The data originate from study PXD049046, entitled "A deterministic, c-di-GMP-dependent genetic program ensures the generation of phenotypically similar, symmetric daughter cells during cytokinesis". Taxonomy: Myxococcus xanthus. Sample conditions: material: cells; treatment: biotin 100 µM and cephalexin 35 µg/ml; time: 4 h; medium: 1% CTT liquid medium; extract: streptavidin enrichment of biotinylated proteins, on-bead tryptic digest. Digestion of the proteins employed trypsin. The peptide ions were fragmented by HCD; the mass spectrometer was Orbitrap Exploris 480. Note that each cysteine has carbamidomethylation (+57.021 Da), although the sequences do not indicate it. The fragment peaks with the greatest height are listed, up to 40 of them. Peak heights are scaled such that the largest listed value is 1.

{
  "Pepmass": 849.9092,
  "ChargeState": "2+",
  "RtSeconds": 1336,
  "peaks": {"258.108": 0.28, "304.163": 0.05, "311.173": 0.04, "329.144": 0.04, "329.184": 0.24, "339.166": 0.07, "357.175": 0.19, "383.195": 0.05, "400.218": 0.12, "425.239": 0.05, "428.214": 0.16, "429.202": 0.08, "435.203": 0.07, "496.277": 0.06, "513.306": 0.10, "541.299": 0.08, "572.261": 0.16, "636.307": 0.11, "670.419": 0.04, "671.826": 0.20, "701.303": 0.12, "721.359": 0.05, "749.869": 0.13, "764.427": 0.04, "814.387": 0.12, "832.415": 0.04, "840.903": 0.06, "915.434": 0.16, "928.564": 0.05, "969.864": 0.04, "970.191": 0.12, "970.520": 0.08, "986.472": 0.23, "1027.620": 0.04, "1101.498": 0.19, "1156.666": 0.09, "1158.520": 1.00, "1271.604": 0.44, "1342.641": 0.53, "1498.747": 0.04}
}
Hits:
  AEGVALGDATLEHMER: firm
Modified residues: none | Calculated mass: 1697.8043 Da | Error: -0.3 ppm | Cleavages seen: 13 of 15 | Measured neutral mass: 1697.804 Da | Order not fixed by the main ion series: A1-E2, E15-R16
Fragment matches: 1158.520 [y(10)], 1342.641 [y(12)], 1271.604 [y(11)], 258.108 [b(3)], 329.184 [a(4)], 986.472 [y(8)], 671.826 [y(12) 2+], 357.175 [b(4)], 1101.498 [y(9)], 572.261 [y(4)], 915.434 [y(7)], 428.214 [b(5)], 749.869 [y(14) 2+], 701.303 [y(5)], 814.387 [y(6)], 400.218 [a(5)], 636.307 [y(11) 2+], 513.306 [a(6)], 541.299 [b(6)], 435.203 [y(3)], 339.166 [b(4)-H2O], 840.903 [parent-H2O 2+], 721.359 [y(13) 2+], 304.163 [y(2)]